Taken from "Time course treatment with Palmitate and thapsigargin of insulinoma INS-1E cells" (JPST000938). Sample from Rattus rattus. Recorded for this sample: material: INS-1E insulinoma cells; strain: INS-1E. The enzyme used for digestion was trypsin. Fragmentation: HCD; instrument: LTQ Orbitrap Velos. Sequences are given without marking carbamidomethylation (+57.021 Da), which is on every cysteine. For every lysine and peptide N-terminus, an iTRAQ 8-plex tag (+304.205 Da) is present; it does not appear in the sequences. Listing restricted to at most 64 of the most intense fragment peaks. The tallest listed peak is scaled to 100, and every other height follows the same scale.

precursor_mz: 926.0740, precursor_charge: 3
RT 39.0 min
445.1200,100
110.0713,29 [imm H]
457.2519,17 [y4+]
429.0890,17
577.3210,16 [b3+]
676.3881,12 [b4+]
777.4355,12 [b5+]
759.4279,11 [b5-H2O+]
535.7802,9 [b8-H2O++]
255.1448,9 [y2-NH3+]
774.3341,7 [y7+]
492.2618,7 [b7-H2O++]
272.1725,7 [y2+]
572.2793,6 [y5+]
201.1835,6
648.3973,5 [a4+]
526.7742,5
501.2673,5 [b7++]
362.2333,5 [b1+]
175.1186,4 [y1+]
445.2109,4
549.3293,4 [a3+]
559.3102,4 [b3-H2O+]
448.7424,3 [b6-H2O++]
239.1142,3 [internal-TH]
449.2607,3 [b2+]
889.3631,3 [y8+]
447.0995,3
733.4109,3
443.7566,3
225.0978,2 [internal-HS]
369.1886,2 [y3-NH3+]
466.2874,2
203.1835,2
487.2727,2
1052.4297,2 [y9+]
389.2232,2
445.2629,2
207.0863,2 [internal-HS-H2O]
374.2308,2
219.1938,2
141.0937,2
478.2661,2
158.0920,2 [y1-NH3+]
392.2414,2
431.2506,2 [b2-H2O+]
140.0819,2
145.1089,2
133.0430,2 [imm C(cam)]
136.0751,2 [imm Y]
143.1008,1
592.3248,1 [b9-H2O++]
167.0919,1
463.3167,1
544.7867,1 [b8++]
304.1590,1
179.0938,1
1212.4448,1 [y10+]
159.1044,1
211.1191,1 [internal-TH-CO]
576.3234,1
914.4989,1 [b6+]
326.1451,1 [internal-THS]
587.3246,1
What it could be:
* GSQVTHSSLEM[+15.9949]SCYDSDDANPR (99%)
Chemical formula: C104[13C]7H174N33[15N]O45S2 | Calculated monoisotopic mass: 2775.2019 Da | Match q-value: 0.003 | Precursor neutral mass: 2775.200 Da | Order not shown by the fragments: L9-S12, S16-D17, A19-N20